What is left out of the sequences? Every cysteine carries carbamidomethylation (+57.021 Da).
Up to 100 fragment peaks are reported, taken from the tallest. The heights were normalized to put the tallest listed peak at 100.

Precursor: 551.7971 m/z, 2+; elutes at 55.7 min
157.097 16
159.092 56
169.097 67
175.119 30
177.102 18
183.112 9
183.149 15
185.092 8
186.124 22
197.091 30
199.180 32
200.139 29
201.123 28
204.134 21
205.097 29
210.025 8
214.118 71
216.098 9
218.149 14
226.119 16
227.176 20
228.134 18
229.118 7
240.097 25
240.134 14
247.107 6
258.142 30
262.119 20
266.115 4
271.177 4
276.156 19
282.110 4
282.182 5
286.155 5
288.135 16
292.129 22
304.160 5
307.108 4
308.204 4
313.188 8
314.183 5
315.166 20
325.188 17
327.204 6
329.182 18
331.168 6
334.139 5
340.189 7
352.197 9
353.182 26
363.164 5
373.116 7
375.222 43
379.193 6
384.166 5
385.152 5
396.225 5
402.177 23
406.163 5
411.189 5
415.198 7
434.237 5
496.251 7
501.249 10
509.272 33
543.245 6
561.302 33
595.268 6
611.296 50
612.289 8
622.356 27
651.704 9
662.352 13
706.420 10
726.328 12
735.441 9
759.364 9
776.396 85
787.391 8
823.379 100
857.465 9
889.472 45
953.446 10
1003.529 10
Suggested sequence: VNINTWVEK
Est. probability: 99%
Calculated monoisotopic mass: 1101.5819 Da | Share of listed intensity explained: 35% | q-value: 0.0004 | Measured neutral mass: 1101.580 Da | Residues whose order the peaks leave open: E8-K9
Fragment annotation:
- 159.092: immonium W
- 186.124: a2
- 197.091: b2-17
- 214.118: b2
- 258.142: y2-18
- 276.156: y2
- 327.204: b3
- 329.182: int. INT
- 375.222: y3
- 384.166: int. NTW-18
- 402.177: int. NTW
- 415.198: int. WVE
- 501.249: int. NTWV
- 561.302: y4
- 662.352: y5
- 759.364: y6-17
- 776.396: y6
- 889.472: y7
- 1003.529: y8

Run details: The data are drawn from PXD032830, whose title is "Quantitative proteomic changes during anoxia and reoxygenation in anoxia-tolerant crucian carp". Sample details: organism: Carassius carassius. Proteins were proteolysed with trypsin. What were the spectra measured on? Q Exactive.